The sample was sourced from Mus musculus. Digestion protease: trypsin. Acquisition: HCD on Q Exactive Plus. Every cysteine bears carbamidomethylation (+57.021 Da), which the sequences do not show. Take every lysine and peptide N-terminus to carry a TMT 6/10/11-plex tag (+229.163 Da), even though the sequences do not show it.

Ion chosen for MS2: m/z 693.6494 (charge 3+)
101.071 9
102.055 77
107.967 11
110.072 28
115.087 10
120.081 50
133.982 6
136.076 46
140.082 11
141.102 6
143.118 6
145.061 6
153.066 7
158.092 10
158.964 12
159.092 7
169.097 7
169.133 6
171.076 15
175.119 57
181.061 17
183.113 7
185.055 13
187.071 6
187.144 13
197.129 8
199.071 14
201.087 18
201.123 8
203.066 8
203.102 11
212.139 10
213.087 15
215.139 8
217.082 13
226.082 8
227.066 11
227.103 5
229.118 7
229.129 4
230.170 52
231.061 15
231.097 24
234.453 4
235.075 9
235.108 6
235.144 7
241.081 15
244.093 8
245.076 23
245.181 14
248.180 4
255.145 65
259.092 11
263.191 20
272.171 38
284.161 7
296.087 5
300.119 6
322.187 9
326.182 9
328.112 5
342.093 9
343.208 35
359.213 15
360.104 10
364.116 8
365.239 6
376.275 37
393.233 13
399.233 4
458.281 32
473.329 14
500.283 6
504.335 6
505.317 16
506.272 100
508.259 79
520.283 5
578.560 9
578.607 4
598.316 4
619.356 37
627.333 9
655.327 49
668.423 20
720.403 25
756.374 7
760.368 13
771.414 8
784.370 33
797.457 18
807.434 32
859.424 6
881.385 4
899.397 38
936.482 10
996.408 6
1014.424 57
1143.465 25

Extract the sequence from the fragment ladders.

Precursor m/z 693.6494, charge 3+, neutral mass 2077.926 Da.

Reading from the C-terminal end, the y series starts at water plus a proton (19.018):
y1 175.119: +156.101 = R
y2 272.171: +97.052 = P
y3 343.208: +71.037 = A
y4 506.272: +163.064 = Y
y5 619.356: +113.084 = L/I
y6 720.403: +101.047 = T
y7 807.434: +87.031 = S
y8 936.482: +129.048 = E
The gap from the last y ion to the whole peptide (MH+) is 1142.45, which corresponds to an open gap

b ladder, starting at 1.007 for a proton, read from the N-terminus:
b1 393.233: +392.226 = Y with the terminal +229.16
b2 508.259: +115.026 = D
b3 655.327: +147.068 = F
b4 784.370: +129.043 = E
b5 899.397: +115.027 = D
b6 1014.424: +115.027 = D
b7 1143.465: +129.041 = E

The match is the peptide YDFEDDEESTIYAPR. Its calculated mass is 2077.932 Da. The masses do not tell L from I, so that choice is not read from the ladders.

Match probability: 0.99
Peaks accounted for: [(175.119, "y1"), (272.171, "y2"), (343.208, "y3"), (506.272, "y4"), (619.356, "y5"), (720.403, "y6"), (807.434, "y7"), (936.482, "y8"), (393.233, "b1"), (508.259, "b2"), (655.327, "b3"), (784.370, "b4"), (899.397, "b5"), (1014.424, "b6"), (1143.465, "b7"), (158.092, "y1-NH3"), (255.145, "y2-NH3"), (326.182, "y3-NH3"), (881.385, "b5-H2O"), (996.408, "b6-H2O"), (365.239, "a1"), (627.333, "a3"), (756.374, "a4"), (141.102, "internal AP-CO"), (169.097, "internal AP"), (187.144, "internal TI-CO"), (197.129, "internal TI-H2O"), (199.071, "internal ES-H2O"), (203.066, "internal DD-CO"), (215.139, "internal TI"), (217.082, "internal ES"), (227.066, "internal ED-H2O"), (231.061, "internal DD"), (231.097, "internal EE-CO"), (235.108, "internal YA"), (241.081, "internal EE-H2O"), (245.076, "internal ED"), (259.092, "internal EE"), (342.093, "internal EDD-H2O"), (360.104, "internal EDD"), (102.055, "Imm-E"), (120.081, "Imm-F"), (136.076, "Imm-Y"), (230.170, "cleaved tag")]